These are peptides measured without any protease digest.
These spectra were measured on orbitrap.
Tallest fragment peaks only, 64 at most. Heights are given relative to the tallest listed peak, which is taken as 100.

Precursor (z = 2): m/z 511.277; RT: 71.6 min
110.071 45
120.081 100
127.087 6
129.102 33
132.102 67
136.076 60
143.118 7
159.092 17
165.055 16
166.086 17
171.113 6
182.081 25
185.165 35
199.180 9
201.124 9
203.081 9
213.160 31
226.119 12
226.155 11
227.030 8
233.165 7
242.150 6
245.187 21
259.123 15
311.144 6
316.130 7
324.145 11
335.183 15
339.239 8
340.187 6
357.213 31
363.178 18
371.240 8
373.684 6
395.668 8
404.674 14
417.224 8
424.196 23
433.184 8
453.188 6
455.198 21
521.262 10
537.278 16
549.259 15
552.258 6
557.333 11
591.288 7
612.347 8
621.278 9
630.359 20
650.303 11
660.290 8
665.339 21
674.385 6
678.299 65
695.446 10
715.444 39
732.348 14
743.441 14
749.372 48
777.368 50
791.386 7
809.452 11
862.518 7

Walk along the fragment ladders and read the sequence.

Given a precursor m/z of 511.277 and a charge of 2+, the neutral mass equals 1020.539 Da.

b fragments, read from the N-terminus, starting with one proton (1.007):
b? 226.119: +225.112 = a mass that would fit P + Q
b? 363.178: +137.059 = H
b? 549.259: +186.081 = W
b? 678.299: +129.040 = E
b? 777.368: +99.069 = V
Subtracting water and the last b ion from MH+: 226.17 = a mass that would fit L/I + L/I

So far the sequence reads [gap 225.112]HWEV[gap 226.17], with masses in place of the unread parts.

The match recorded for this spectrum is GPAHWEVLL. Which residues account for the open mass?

GPA accounts for the 225.112 gap (calc. 225.111).
LL accounts for the 226.17 gap (calc. 226.168).
Calculated mass 1020.539 Da; observed 1020.539 Da.

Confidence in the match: 99%
Ions assigned:
110.071 immonium H
127.087 a2+
132.102 y1+
159.092 immonium W
226.119 b3+
245.187 y2+
335.183 a4+
363.178 b4+
453.188 int. HWE
521.262 a5+
549.259 b5+
552.258 int. HWEV
621.278 int. PAHWE
650.303 a6+
660.290 b6-H2O+
678.299 b6+
749.372 a7+
777.368 b7+